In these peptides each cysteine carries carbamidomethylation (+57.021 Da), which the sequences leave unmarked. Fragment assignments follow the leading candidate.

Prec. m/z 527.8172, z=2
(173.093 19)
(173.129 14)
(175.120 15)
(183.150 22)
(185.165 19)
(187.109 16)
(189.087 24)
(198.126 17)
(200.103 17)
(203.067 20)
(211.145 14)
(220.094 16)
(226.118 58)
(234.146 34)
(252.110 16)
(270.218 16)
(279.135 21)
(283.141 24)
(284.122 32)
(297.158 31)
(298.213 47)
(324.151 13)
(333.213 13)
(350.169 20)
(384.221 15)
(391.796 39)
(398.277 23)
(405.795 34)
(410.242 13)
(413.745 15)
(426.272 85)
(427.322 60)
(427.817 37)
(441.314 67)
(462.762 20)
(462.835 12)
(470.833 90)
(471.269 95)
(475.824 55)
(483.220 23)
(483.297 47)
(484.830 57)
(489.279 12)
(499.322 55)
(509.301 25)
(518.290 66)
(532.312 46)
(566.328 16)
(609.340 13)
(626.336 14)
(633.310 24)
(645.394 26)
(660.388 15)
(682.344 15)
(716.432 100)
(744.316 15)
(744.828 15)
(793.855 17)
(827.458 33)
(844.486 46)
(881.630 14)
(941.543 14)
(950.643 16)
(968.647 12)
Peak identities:
ion	m/z
y2+ +SK	234.146
y3+ +V	333.213
y5+ +AQ	532.312
y6+ +I	645.394
y7+ +A	716.432
y8+ +Q	844.486
y9+ +P	941.543
y9++	471.269
b2+ +IP	211.145
b4+ +QA	410.242
y8-NH3+	827.458
y8-H2O++	413.745
y9-NH3++	462.762
a2+	183.150
int PQA	297.158
int PQAIAQ	609.340
Likeliest peptide: IPQAIAQVSK
Confidence in the match: near certain, 99%
PTMs: none; Molecular formula: C47H83N13O14; Precursor mass error: +1.5 ppm; Explained intensity: 28%; Bonds covered: 7 of 9; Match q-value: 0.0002; Observed mass: 1053.620 Da; Order taken from the database: A6-Q7, S9-K10

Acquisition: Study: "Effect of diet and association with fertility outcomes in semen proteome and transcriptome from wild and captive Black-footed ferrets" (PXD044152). The sample under study is from Mustela nigripes. Cleaved with trypsin.